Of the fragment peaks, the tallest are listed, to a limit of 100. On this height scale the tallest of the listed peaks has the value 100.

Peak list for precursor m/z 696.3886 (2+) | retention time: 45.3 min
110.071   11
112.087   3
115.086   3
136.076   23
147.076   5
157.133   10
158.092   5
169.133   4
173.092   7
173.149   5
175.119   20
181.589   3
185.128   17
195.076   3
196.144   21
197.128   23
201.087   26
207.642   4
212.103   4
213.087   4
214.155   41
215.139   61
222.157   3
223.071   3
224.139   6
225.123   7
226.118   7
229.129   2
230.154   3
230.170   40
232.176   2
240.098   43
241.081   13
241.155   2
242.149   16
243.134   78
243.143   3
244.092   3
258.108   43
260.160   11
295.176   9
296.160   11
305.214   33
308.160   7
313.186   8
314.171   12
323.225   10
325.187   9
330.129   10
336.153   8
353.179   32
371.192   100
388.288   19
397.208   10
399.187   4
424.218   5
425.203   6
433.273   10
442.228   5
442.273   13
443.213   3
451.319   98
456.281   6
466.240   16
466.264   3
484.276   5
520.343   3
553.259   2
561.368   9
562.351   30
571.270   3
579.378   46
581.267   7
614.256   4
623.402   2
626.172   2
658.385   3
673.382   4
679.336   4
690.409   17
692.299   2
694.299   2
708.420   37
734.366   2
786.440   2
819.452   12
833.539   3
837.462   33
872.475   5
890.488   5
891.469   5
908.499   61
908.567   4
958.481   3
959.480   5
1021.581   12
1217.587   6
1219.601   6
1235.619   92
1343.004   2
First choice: LEQIAEEQK[TMTpro]
P(correct): 99%
Formula: C54[13C]7H103N13[15N]2O21
Calculated mass: 1390.7628 Da
Mass error: -0.1 ppm
Share of listed intensity explained: 64%
Cleavages seen: 7 of 8
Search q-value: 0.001
Species: Mus musculus
Observed mass: 1390.763 Da
Residues the ladder does not order: L1-E2
Fragment annotation: int(IA-CO) 157.133, int(AE-CO) 173.092, int(IA) 185.128, int(AE) 201.087, int(QI-CO) 214.155, a2 215.139, b2-H2O 225.123, int(EQ-H2O) 240.098, int(QI) 242.149, b2 243.134, int(EQ) 258.108, int(IAE-H2O) 296.160, cleaved tag 305.214, int(QIA) 313.186, int(IAE) 314.171, int(AEE) 330.129, b3-H2O 353.179, b3 371.192, int(EQIA) 442.228, int(IAEE) 443.213, y1 451.319, a4 456.281, b4-H2O 466.264, b4 484.276, y2-H2O 561.368, y2-NH3 562.351, y2 579.378, y3-H2O 690.409, y3 708.420, y4-H2O 819.452, y4 837.462, y5-H2O 890.488, y5-NH3 891.469, y5 908.499, y6 1021.581

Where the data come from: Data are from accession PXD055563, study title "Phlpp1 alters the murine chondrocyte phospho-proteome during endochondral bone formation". Species: Mus musculus. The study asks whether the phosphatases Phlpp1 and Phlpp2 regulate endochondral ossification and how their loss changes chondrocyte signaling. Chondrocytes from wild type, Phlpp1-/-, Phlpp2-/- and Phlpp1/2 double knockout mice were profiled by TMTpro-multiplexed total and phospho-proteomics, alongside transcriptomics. Conditions of this sample: material: chondrocytes; extract: total protein (unenriched); fraction: 06. Protein cleavage by trypsin. Spectrometer: Orbitrap Fusion Lumos.